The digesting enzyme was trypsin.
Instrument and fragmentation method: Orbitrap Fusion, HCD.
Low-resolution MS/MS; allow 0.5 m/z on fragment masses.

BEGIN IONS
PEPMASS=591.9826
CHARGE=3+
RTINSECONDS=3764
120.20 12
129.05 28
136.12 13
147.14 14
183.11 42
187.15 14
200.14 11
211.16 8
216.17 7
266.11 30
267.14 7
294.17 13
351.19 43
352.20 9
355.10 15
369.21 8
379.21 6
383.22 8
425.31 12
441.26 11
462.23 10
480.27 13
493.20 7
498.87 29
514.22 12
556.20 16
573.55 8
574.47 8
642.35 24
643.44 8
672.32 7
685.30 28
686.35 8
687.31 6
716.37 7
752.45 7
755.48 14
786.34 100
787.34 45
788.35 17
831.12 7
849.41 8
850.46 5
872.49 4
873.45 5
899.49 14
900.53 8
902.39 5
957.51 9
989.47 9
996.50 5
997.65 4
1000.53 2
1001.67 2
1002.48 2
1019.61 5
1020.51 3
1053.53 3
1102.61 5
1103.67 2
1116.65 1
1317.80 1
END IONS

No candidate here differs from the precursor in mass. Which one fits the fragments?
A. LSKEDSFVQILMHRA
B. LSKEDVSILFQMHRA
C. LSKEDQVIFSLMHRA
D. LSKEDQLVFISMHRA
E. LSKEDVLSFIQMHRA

Answer: E
Matched b and y ions: 6 for A, 11 for B, 7 for C, 7 for D and 13 for E.

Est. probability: 0.99
Ions assigned:
383.22: y3+
514.22: y4+
642.35: y5+
755.48: y6+
902.39: y7+
989.47: y8+
1102.61: y9+
831.12: y14++
573.55: b5+
672.32: b6+
872.49: b8+
1019.61: b9+
183.11: b2-H2O+
441.26: b4-NH3+
556.20: b5-NH3+
120.20: F immonium
643.44: y5+ isotope
1020.51: b9+ isotope
1103.67: y9+ isotope